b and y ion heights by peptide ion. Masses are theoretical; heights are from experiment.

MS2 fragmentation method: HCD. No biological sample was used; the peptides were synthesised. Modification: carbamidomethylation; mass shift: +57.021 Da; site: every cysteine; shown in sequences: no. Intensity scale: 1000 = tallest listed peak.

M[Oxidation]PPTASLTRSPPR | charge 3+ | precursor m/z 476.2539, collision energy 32
mz:175.119 ab:30 y1
mz:245.095 ab:20 b2
mz:369.224 ab:30 y3
mz:456.257 ab:30 y4
mz:457.264 ab:40 y8^2
mz:492.783 ab:110 y9^2
mz:543.307 ab:230 y10^2
mz:591.833 ab:1000 y11^2
mz:640.359 ab:240 y12^2

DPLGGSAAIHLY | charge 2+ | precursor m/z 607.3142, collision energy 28
mz:182.081 ab:40 y1
mz:213.087 ab:330 b2
mz:295.165 ab:50 y2
mz:326.171 ab:260 b3
mz:383.193 ab:170 b4
mz:432.224 ab:200 y3
mz:440.214 ab:60 b5
mz:460.235 ab:210 b10^2
mz:501.274 ab:40 y10^2
mz:516.777 ab:70 b11^2
mz:527.246 ab:40 b6
mz:545.308 ab:50 y4
mz:549.801 ab:180 y11^2
mz:616.345 ab:80 y5
mz:669.320 ab:50 b8
mz:687.382 ab:90 y6
mz:774.414 ab:90 y7
mz:782.404 ab:60 b9
mz:831.436 ab:300 y8
mz:888.457 ab:1000 y9
mz:919.463 ab:50 b10
mz:1001.541 ab:220 y10
mz:1032.547 ab:10 b11

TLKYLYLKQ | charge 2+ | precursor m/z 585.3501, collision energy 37
mz:147.076 ab:1000 y1
mz:215.139 ab:170 b2
mz:275.171 ab:940 y2
mz:343.234 ab:100 b3
mz:388.255 ab:250 y3
mz:478.284 ab:130 y7^2
mz:506.297 ab:400 b4
mz:534.826 ab:20 y8^2
mz:551.319 ab:250 y4
mz:619.381 ab:290 b5
mz:664.403 ab:220 y5
mz:782.445 ab:170 b6
mz:827.466 ab:230 y6
mz:895.529 ab:90 b7
mz:955.561 ab:230 y7

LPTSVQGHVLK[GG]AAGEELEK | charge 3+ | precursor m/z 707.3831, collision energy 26
mz:147.113 ab:103 y1
mz:211.144 ab:162 b2
mz:276.155 ab:59 y2
mz:312.192 ab:73 b3
mz:389.239 ab:59 y3
mz:399.224 ab:44 b4
mz:410.719 ab:59 b8^2
mz:460.253 ab:88 b9^2
mz:498.292 ab:44 b5
mz:516.795 ab:59 b10^2
mz:518.282 ab:44 y4
mz:544.783 ab:118 y9^2
mz:601.325 ab:103 y10^2
mz:626.351 ab:59 b6
mz:637.864 ab:206 b11^2
mz:647.325 ab:59 y5
mz:650.859 ab:59 y11^2
mz:673.383 ab:176 b12^2
mz:704.346 ab:279 y6
mz:708.902 ab:176 b13^2
mz:747.899 ab:132 y13^2
mz:775.383 ab:279 y7
mz:811.928 ab:338 y14^2
mz:846.420 ab:382 y8
mz:861.463 ab:162 y15^2
mz:866.455 ab:73 b16^2
mz:919.500 ab:132 b9
mz:955.503 ab:1000 y17^2
mz:1004.029 ab:338 y18^2
mz:1032.584 ab:103 b10
mz:1088.558 ab:176 y9
mz:1201.642 ab:118 y10

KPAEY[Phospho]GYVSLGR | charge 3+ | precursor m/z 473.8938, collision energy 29
mz:175.119 ab:40 y1
mz:216.632 ab:20 y4^2
mz:226.155 ab:30 b2
mz:232.140 ab:120 y2
mz:266.166 ab:20 y5^2
mz:297.192 ab:20 b3
mz:345.224 ab:160 y3
mz:363.647 ab:20 b6^2
mz:432.257 ab:1000 y4
mz:531.325 ab:240 y5
mz:669.264 ab:20 b5
mz:694.388 ab:10 y6
mz:726.286 ab:310 b6
mz:889.349 ab:560 b7
mz:988.418 ab:40 b8

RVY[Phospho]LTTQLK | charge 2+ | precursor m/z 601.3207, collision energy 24
mz:147.113 ab:670 y1
mz:260.197 ab:690 y2
mz:388.255 ab:180 y3
mz:407.697 ab:50 b6^2
mz:471.726 ab:170 b7^2
mz:489.303 ab:100 y4
mz:528.268 ab:120 b8^2
mz:590.351 ab:30 y5
mz:612.291 ab:120 b4
mz:713.338 ab:230 b5
mz:814.386 ab:130 b6
mz:942.444 ab:950 b7
mz:1055.529 ab:1000 b8

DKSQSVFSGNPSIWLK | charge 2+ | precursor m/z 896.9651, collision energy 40
mz:147.113 ab:855 y1
mz:244.129 ab:680 b2
mz:260.197 ab:835 y2
mz:331.161 ab:402 b3
mz:446.276 ab:1000 y3
mz:459.220 ab:165 b4
mz:546.252 ab:113 b5
mz:559.360 ab:155 y4
mz:574.273 ab:82 b11^2
mz:645.320 ab:103 b6
mz:743.445 ab:619 y6
mz:792.389 ab:93 b7
mz:879.421 ab:62 b8
mz:914.509 ab:82 y8
mz:936.442 ab:62 b9
mz:1001.541 ab:155 y9
mz:1050.485 ab:268 b10
mz:1148.610 ab:196 y10
mz:1347.654 ab:62 b13

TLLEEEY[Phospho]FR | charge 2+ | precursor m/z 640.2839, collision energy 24
mz:175.119 ab:30 y1
mz:215.139 ab:910 b2
mz:322.187 ab:50 y2
mz:328.223 ab:260 b3
mz:412.155 ab:10 y5^2
mz:457.266 ab:150 b4
mz:476.676 ab:20 y6^2
mz:533.218 ab:750 y7^2
mz:565.217 ab:130 y3
mz:586.308 ab:40 b5
mz:589.760 ab:80 y8^2
mz:694.260 ab:240 y4
mz:715.351 ab:20 b6
mz:823.302 ab:390 y5
mz:952.345 ab:530 y6
mz:958.380 ab:10 b7
mz:1065.429 ab:1000 y7

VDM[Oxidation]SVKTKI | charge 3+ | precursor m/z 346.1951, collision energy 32
mz:132.102 ab:563 y1
mz:215.103 ab:115 b2
mz:260.197 ab:575 y2
mz:294.708 ab:46 y5^2
mz:338.224 ab:184 y6^2
mz:361.245 ab:609 y3
mz:362.138 ab:46 b3
mz:411.741 ab:230 y7^2
mz:449.170 ab:103 b4
mz:469.255 ab:322 y8^2
mz:489.340 ab:793 y4
mz:588.408 ab:310 y5
mz:675.440 ab:1000 y6

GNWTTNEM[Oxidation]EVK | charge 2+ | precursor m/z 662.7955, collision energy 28
mz:147.113 ab:230 y1
mz:172.072 ab:200 b2
mz:246.181 ab:140 y2
mz:358.151 ab:220 b3
mz:375.224 ab:60 y3
mz:459.199 ab:110 b4
mz:484.224 ab:20 y8^2
mz:522.259 ab:120 y4
mz:560.246 ab:70 b5
mz:577.263 ab:300 y9^2
mz:634.285 ab:20 y10^2
mz:651.302 ab:130 y5
mz:765.345 ab:360 y6
mz:866.392 ab:930 y7
mz:967.440 ab:1000 y8
mz:1153.519 ab:160 y9
mz:1178.478 ab:30 b10

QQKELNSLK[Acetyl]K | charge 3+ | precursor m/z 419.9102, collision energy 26
mz:147.113 ab:320 y1
mz:215.655 ab:20 y3^2
mz:257.124 ab:100 b2
mz:259.171 ab:110 y4^2
mz:314.177 ab:20 b5^2
mz:316.192 ab:20 y5^2
mz:317.218 ab:950 y2
mz:430.302 ab:430 y3
mz:501.303 ab:540 y8^2
mz:514.262 ab:20 b4
mz:517.334 ab:1000 y4
mz:565.332 ab:20 y9^2
mz:627.346 ab:100 b5
mz:631.377 ab:430 y5
mz:744.461 ab:80 y6
mz:873.504 ab:60 y7
mz:941.505 ab:20 b8

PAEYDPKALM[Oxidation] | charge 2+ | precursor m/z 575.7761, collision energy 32
mz:166.053 ab:230 y1
mz:169.097 ab:470 b2
mz:279.137 ab:100 y2
mz:298.140 ab:290 b3
mz:350.174 ab:60 y3
mz:436.711 ab:30 b8^2
mz:461.203 ab:50 b4
mz:478.269 ab:40 y4
mz:493.253 ab:10 b9^2
mz:575.322 ab:1000 y5
mz:576.230 ab:250 b5
mz:690.349 ab:90 y6
mz:801.378 ab:20 b7
mz:853.412 ab:120 y7
mz:872.415 ab:40 b8
mz:982.455 ab:140 y8
mz:985.499 ab:40 b9
mz:1053.492 ab:170 y9

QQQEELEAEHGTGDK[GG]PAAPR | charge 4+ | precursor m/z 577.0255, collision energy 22
mz:256.153 ab:540 y5^2
mz:257.124 ab:70 b2
mz:272.172 ab:50 y2
mz:343.209 ab:90 y3
mz:377.222 ab:210 y6^2
mz:414.246 ab:80 y4
mz:434.735 ab:10 y7^2
mz:450.557 ab:20 y12^3
mz:474.236 ab:80 y13^3
mz:511.299 ab:1000 y5
mz:517.250 ab:150 y14^3
mz:542.281 ab:20 y10^2
mz:554.945 ab:240 y15^3
mz:597.959 ab:210 y16^3
mz:598.935 ab:450 b15^3
mz:610.810 ab:20 y11^2
mz:611.770 ab:20 b10^2
mz:631.285 ab:50 b16^3
mz:640.281 ab:20 b11^2
mz:640.973 ab:270 y17^3
mz:643.268 ab:50 b5
mz:654.964 ab:70 b17^3
mz:675.331 ab:20 y12^2
mz:678.643 ab:90 b18^3
mz:683.659 ab:250 y18^3
mz:690.805 ab:30 b12^2
mz:710.850 ab:60 y13^2
mz:756.352 ab:20 b6
mz:775.371 ab:50 y14^2
mz:776.829 ab:190 b14^2
mz:897.898 ab:160 b15^2